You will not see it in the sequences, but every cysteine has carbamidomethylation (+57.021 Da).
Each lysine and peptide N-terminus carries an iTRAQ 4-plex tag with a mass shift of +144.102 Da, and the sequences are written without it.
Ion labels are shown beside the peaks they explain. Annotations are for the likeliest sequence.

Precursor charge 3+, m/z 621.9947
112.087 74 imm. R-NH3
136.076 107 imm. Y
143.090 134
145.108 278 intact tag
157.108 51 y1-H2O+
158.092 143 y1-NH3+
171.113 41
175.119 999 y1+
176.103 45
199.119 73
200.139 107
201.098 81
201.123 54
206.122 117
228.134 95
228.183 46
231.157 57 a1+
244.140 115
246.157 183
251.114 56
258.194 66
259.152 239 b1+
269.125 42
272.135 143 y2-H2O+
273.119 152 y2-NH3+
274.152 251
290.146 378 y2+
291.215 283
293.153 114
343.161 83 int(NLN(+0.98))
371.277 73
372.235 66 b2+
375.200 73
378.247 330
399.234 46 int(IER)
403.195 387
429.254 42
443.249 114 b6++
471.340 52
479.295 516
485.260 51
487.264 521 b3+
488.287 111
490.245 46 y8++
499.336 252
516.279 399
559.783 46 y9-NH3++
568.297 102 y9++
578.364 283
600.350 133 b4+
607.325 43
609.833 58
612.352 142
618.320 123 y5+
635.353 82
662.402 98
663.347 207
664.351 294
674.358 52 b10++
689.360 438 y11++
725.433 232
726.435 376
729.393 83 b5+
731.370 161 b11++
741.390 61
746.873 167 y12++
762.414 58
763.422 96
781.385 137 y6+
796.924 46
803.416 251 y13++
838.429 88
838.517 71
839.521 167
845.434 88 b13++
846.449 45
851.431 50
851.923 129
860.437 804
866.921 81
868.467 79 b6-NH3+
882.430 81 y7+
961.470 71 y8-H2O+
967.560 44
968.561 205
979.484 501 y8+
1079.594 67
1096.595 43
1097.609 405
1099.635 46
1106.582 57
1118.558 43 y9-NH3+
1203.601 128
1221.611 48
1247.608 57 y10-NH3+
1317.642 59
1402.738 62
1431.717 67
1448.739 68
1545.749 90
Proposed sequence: NLDIERPTYTNLN(+0.98)R
Confidence in the match: 0.99
Not ruled out: none close
Formula: C77[13C]3H130N23[15N]O27; Theoretical neutral mass: 1862.9608 Da; Share of listed intensity explained: 40%; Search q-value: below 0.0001; Residues the ladder does not order: none

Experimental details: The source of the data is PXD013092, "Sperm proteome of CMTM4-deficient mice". Organism(s): Mus musculus. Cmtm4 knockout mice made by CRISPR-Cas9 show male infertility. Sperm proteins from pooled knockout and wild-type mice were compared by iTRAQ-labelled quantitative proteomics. Proteins were cut into peptides with trypsin. The peptides were measured on Q Exactive.